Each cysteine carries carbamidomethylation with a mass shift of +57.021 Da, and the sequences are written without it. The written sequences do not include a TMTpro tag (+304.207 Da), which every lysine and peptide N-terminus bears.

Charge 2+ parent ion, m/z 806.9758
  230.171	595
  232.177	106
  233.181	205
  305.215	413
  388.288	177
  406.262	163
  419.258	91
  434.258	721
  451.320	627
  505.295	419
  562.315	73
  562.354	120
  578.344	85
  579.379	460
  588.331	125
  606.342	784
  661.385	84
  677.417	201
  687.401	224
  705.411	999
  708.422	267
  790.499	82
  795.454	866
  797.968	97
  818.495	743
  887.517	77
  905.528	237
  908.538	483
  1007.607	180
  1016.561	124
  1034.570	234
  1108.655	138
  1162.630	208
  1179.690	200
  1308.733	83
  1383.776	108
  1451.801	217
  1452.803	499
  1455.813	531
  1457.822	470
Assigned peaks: 305.215 [tag ion]; 406.262 [a1]; 434.258 [b1]; 451.320 [y1]; 505.295 [b2]; 562.354 [y2-NH3]; 578.344 [a3]; 579.379 [y2]; 588.331 [b3-H2O]; 606.342 [b3]; 677.417 [a4]; 687.401 [b4-H2O]; 705.411 [b4]; 708.422 [y3]; 790.499 [a5]; 795.454 [y4]; 797.968 [precursor-H2O 2+]; 818.495 [b5]; 887.517 [b6-H2O]; 905.528 [b6]; 908.538 [y5]; 1007.607 [y6]; 1016.561 [b7-H2O]; 1034.570 [b7]; 1108.655 [y7]; 1162.630 [b8]; 1179.690 [y8]
What it could be:
- EATVISEQK (99%)
Modifications: only the fixed ones
Formula: C58[13C]14H123N13[15N]4O23
Matched intensity: 74%
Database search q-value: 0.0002
Source protein: Serum response factor-binding protein 1 (SRFBP1, Q8NEF9)
Protein positions: 161-169
Order not fixed by the main ion series: none

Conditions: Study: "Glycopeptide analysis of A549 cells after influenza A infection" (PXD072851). Cells lysed in strong lysis buffer, trypsin digestion, TMT labelling, glycopeptide enrichment with phenylboronic acid beads (glyco proteome), off-line pre-fractionation, nano-LC-MS/MS on Orbitrap (Q Exactive Plus / Exploris 480). Experimental condition: organism: Homo sapiens; influenza A virus; strain: A549; material: cells; fraction: F13. The digest was prepared with trypsin. Fragmentation type: HCD.